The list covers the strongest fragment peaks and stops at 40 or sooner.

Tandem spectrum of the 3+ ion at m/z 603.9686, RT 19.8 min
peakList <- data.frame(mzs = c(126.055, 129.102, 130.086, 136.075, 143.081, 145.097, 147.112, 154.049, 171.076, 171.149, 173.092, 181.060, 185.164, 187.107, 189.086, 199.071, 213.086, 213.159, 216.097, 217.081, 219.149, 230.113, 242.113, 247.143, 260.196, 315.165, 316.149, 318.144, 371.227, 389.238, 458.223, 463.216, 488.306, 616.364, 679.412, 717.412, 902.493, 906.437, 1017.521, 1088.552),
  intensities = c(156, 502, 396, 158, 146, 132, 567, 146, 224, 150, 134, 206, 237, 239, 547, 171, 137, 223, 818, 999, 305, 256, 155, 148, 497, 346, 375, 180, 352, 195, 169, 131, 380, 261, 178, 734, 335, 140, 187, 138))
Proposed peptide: SQVFSTAADGQTQVEIK isolated at M+1
Confidence: 0.45
Other possibilities: SQ[Deamidated]VFSTAADGQTQVEIK, 0.40
Either deamidation, or the instrument picked a heavier isotope.
Protein match: Stress-70 protein, mitochondrial (Hspa9, P38647)
Protein positions: 469-485
Protein's organism: Mus musculus
Annotation for the first candidate:
  216.10 b2
  717.41 y6
  147.11 y1
  189.09 int ST
  129.10 y1-H2O
  260.20 y2
  130.09 y1-NH3
  488.31 y4
  371.23 y3-H2O
  315.17 b3
  902.49 y8
  219.15 int VF-CO
  616.36 y5
  230.11 int QT
  171.08 int ST-H2O
  389.24 y3
  1017.52 y9
  199.07 b2-NH3
  458.22 int TQVE
  247.14 int VF
  143.08 int AA
  1088.55 y10
  173.09 int TA
  145.10 int TA-CO

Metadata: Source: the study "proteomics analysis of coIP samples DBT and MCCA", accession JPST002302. Material from Mus musculus was analysed. Recorded for this sample: genotype: wild type; treatment: IgG control pull-down. Digest: trypsin. Fragmentation: HCD; instrument: Q Exactive.